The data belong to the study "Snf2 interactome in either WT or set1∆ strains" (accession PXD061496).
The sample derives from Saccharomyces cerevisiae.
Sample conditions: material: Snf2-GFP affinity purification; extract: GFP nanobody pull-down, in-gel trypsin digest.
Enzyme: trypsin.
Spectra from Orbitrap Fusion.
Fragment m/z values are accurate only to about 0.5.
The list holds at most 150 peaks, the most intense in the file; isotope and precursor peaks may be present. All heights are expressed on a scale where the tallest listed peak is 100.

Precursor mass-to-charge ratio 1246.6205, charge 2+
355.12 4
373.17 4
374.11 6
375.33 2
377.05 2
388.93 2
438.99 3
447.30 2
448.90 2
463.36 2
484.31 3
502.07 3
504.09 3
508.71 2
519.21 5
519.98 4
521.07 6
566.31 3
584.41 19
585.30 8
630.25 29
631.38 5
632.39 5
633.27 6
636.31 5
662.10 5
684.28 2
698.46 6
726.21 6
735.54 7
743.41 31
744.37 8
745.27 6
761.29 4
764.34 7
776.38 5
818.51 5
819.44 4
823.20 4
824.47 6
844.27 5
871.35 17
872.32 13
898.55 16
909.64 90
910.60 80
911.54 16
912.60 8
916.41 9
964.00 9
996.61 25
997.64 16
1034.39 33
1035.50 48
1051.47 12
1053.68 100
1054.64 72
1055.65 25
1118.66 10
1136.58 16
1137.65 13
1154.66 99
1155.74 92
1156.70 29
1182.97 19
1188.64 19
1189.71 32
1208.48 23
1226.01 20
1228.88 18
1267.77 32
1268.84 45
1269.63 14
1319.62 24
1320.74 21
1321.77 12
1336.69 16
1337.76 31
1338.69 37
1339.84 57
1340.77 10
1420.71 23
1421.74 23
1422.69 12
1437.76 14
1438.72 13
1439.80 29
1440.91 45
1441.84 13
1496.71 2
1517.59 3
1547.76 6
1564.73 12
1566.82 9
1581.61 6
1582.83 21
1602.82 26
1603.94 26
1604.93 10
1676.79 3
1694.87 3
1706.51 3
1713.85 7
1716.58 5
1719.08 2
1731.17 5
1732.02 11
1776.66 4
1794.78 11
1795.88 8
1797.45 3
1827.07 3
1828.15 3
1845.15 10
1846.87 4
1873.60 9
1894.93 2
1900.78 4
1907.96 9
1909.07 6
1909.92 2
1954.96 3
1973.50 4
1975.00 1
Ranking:
  QM[+15.9949]DQQ[+0.9840]LQYTALTGSPNNPLVQK isolated at M+1 [35%]
  QM[+15.9949]DQQLQYTALTGSPNNPLVQK isolated at M+2 [20%]
  QM[+15.9949]DQ[+0.9840]QLQYTALTGSPNNPLVQK isolated at M+1 [15%]
  Q[+0.9840]M[+15.9949]DQQLQYTALTGSPNNPLVQK isolated at M+1 [15%]
Deamidation and a 13C precursor both add about 1 Da.
Protein's organism: Saccharomyces cerevisiae
Observed mass: 2491.226 Da (M+1 peak)
Interpreted peaks (first sequence): b3-H2O (373.17), b4-NH3 (502.07), b4 (519.21), y5 (584.41), y5 M+1 (585.30), b5-H2O (630.25), y6 (698.46), b6-H2O (743.41), b6 (761.29), b7-H2O (871.35), y8 (909.64), y9 (996.61), y9 M+1 (997.64), b8-H2O (1034.39), b8-NH3 (1035.50), y19++ (1051.47), y10 (1053.68), y10 M+1 (1054.64), b9-NH3 or y11-H2O (1136.58), y11 (1154.66), y12 (1267.77), b11-H2O (1319.62), b11-H2O M+1 (1320.74), b11 (1337.76), y13 (1338.69), b12-H2O (1420.71), b12-H2O M+1 (1421.74), y14 (1439.80), b14-H2O (1564.73), b14 (1582.83), y15 (1602.82), y15 M+1 (1603.94), y16-NH3 (1713.85), y17-NH3 (1827.07), y17-NH3 M+1 (1828.15), b17 (1907.96), b17 M+1 (1909.07), y18-H2O (1954.96)